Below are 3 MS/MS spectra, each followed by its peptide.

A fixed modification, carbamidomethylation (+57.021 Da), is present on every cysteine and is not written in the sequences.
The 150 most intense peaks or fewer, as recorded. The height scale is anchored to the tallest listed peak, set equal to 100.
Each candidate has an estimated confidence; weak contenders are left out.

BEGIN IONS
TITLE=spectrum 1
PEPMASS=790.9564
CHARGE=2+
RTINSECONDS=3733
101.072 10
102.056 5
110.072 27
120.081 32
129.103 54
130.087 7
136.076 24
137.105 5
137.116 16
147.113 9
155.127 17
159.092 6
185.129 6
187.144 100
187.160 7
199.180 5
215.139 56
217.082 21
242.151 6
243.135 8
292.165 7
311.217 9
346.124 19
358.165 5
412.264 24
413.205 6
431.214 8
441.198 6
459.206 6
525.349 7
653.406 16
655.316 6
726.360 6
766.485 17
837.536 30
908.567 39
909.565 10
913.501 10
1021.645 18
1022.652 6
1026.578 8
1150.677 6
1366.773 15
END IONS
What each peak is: 155.13 y1 +K(+8) | 311.22 y3 +GV | 412.26 y4 +T | 525.35 y5 +I | 653.41 y6 +Q | 766.49 y7 +L | 837.54 y8 +A | 908.57 y9 +A | 1021.65 y10 +L | 1366.77 y13 +TDE | 215.14 b2 +TL | 431.21 b4 +TD | 137.12 y1-18 | 413.21 b4-18 | 726.36 b7-18 | 187.14 a2 | 185.13 int(LA) | 217.08 int(TD) | 242.15 int(LQ) | 243.14 int(EL) | 346.12 int(TDE) | 459.21 int(LTDE) | 101.07 immonium Q | 102.06 immonium E | 909.57 y9 iso1 | 1022.65 y10 iso1
Call: TLTDELAALQITGVK(+8)
Posterior probability: 0.99
Competing matches: -
Chemical formula: C63[13C]6H121N15[15N]2O24; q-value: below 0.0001

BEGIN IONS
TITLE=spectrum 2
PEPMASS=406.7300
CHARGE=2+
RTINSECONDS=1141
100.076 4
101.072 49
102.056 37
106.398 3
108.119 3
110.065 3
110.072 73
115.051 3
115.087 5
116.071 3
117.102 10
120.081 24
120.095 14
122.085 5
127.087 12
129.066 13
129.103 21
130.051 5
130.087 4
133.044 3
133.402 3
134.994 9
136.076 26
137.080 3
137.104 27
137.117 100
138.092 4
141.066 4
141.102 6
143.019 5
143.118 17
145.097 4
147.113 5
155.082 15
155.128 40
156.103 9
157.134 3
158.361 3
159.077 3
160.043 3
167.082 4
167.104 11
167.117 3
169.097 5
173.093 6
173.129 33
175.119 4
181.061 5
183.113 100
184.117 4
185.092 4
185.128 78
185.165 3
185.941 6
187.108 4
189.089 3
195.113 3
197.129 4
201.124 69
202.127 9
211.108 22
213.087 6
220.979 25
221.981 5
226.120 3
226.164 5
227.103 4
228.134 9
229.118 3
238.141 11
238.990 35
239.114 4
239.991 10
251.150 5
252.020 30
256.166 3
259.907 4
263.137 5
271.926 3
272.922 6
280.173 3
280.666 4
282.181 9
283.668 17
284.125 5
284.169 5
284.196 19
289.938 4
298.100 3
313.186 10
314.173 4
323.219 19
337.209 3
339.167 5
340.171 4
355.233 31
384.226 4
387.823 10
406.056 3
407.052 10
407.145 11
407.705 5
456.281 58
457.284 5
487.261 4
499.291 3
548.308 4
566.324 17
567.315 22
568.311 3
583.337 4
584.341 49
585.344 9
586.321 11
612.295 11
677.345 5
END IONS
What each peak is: 185.13 y1 +R(+10) | 284.20 y2 +V | 355.23 y3 +A | 456.28 y4 +T | 584.34 y5 +Q | 229.12 b2 +EV | 167.12 y1-18 | 566.32 y5-18 | 567.32 y5-17 | 283.67 y5-18^2 | 211.11 b2-18 | 339.17 b3-18 | 102.06 a1 | 201.12 a2 | 101.07 immonium Q | 202.13 a2 iso1 | 284.17 y5-18^2 iso1 | 457.28 y4 iso1 | 585.34 y5 iso1
Call: EVQTAVR(+10)
Posterior probability: 0.99
Competing matches: -
Chemical formula: C27[13C]6H59N7[15N]4O12; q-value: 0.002

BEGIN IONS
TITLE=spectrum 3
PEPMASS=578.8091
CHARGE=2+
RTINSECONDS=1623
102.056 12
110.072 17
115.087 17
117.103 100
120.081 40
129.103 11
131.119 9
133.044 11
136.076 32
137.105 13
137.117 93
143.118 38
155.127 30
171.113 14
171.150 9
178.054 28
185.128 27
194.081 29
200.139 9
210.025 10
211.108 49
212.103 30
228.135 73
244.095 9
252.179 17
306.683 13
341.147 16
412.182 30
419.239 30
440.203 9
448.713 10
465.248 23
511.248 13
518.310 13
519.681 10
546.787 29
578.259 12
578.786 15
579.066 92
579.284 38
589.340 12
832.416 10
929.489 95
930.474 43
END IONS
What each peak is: 155.13 y1 +K(+8) | 419.24 y3 +YT | 518.31 y4 +V | 589.34 y5 +A | 832.42 y7 +NE | 929.49 y8 +P | 465.25 y8^2 | 228.14 b2 +VQ | 137.12 y1-18 | 211.11 b2-17 | 200.14 a2 | 341.15 int(PNE) | 412.18 int(PNEA) | 102.06 immonium E | 136.08 immonium Y
Call: VQPNEAVYTK(+8)
Posterior probability: 0.99
Competing matches: -
Chemical formula: C45[13C]6H81N11[15N]2O17; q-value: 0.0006

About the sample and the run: Experimental condition: organism: Homo sapiens; hepatitis C virus; strain: Huh7.5; material: cell lysate streptavidin pull-down; extract: biotinylated proteins, streptavidin enrichment, in-gel trypsin digest. Digestion enzyme: trypsin. The fragmentation method was HCD, and the measurements were made on Q Exactive.